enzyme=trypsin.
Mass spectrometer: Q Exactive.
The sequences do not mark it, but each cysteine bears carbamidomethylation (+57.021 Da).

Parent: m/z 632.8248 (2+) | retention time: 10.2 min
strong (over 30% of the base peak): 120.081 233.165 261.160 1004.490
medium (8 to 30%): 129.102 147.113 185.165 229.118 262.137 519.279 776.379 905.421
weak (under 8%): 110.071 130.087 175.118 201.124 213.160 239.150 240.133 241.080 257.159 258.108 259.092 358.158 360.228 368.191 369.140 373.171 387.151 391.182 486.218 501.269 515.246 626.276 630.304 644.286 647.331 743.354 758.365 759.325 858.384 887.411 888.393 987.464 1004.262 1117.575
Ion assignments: 147.113 = y1, 262.137 = y2, 391.182 = y3, 519.279 = y4, 647.331 = y5, 776.379 = y6, 905.421 = y7, 1004.490 = y8, 1117.575 = y9, 261.160 = b2, 360.228 = b3, 129.102 = y1-H2O, 130.087 = y1-NH3, 373.171 = y3-H2O, 501.269 = y4-H2O, 630.304 = y5-NH3, 758.365 = y6-H2O, 887.411 = y7-H2O, 888.393 = y7-NH3, 987.464 = y8-NH3, 233.165 = a2, 185.165 = int(LV-CO), 201.124 = int(VE-CO), 213.160 = int(LV), 229.118 = int(VE), 241.080 = int(EE-H2O), 257.159 = int(QK), 258.108 = int(EQ), 259.092 = int(EE), 358.158 = int(VEE), 369.140 = int(EEQ-H2O), 387.151 = int(EEQ), 486.218 = int(VEEQ), 515.246 = int(EEQK), 120.081 = imm. F
Top candidate: FLVEEQKEDK, near certain, 99%
Mods: none; Molecular formula: C56H89N13O20; Explained intensity: 94%; Bond coverage: 9 of 9; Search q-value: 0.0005; Measured neutral mass: 1263.635 Da; Residues whose order the peaks leave open: none